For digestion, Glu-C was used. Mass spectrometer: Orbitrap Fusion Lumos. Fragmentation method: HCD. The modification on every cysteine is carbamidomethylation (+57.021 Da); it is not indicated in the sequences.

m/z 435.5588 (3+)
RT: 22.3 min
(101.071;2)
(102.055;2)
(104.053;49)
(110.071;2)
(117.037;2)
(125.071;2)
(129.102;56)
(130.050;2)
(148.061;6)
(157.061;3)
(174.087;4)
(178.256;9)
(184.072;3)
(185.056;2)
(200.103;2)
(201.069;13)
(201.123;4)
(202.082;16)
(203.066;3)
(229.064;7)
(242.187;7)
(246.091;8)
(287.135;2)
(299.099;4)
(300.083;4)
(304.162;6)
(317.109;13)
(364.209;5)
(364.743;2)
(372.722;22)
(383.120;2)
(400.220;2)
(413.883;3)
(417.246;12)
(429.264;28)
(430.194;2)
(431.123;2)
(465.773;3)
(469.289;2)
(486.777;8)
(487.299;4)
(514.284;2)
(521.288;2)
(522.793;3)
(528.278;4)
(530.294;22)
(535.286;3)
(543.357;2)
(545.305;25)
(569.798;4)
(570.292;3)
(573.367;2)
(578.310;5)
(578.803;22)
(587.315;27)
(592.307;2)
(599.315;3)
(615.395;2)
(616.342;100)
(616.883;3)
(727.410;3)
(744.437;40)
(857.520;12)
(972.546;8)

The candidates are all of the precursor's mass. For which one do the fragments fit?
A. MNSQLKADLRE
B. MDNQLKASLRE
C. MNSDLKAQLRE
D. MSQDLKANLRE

Candidate C: MNSDLKAQLRE.

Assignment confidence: confident, 99%
Fragment ions:
ion	m/z
Q immonium	101.071
E immonium	102.055
M immonium	104.053
y1-H2O	130.050
y1	148.061
int. NS-CO	174.087
int. NS-H2O	184.072
int. SD-H2O	185.056
int. AQ	200.103
int. NS	202.082
int. SD	203.066
b2-NH3	229.064
int. LK	242.187
b2	246.091
y2-NH3	287.135
int. NSD-H2O	299.099
y2	304.162
int. NSD	317.109
y6-NH3²⁺	364.209
y6²⁺	372.722
y3-NH3	400.220
y3	417.246
y7²⁺	429.264
int. NSDL	430.194
b4-NH3	431.123
int. AQLR	469.289
y8²⁺	486.777
y9-H2O²⁺	521.288
y4-NH3	528.278
y9²⁺	530.294
y4	545.305
y10-H2O²⁺	578.310
y10-NH3²⁺	578.803
y10²⁺	587.315
y5-NH3	599.315
y5	616.342
y6-NH3	727.410
y6	744.437
y7	857.520
y8	972.546